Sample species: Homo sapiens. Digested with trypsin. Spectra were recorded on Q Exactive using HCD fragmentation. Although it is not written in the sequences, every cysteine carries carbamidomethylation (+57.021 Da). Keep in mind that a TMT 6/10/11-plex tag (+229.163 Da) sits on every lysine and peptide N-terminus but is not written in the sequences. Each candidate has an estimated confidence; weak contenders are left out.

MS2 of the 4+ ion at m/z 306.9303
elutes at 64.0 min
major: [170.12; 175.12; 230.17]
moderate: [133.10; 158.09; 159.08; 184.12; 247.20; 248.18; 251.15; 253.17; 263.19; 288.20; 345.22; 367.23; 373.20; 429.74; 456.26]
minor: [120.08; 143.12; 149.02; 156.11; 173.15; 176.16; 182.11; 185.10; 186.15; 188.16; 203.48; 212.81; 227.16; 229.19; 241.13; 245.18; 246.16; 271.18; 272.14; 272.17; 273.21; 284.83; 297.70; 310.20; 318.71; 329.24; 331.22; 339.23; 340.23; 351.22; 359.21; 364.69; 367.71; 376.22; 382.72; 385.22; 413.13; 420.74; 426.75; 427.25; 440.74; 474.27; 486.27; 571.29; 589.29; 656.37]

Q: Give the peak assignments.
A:
175.12	y1 +R
288.20	y2 +L
345.22	y3 +G
474.27	y4 +E
589.29	y5 +D
373.20	y6²⁺ +R
429.74	y7²⁺ +L
367.23	b1 +H
184.12	b1²⁺
318.71	b3²⁺ +LR
212.81	b3³⁺
376.22	b4²⁺ +D
251.15	b4³⁺
440.74	b5²⁺ +E
158.09	y1-NH3
271.18	y2-NH3
456.26	y4-H2O
571.29	y5-H2O
364.69	y6-NH3²⁺
420.74	y7-H2O²⁺
310.20	b3-NH3²⁺
367.71	b4-NH3²⁺
339.23	a1
385.22	int(LRD)
230.17	tag ion

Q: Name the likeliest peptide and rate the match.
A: HLRDEGLR
Estimated confidence: 0.99